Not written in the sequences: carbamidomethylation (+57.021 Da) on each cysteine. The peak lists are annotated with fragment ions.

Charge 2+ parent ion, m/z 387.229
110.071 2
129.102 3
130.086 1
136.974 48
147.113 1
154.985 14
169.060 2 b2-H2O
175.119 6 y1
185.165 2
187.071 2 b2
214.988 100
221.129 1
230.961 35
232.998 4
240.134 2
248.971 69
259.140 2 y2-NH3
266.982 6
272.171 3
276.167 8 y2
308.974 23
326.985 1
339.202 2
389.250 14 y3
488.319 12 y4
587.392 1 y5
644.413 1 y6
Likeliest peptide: EGVVITR
Confidence: 90%
Other possibilities: nothing close
Mods: none | Formula: C33H60N10O11 | Explained intensity: 13% | Cleavages seen: 6 of 6 | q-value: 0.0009 | Residues whose order the peaks leave open: none

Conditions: Protease: trypsin. Spectrometer: Orbitrap Fusion Lumos.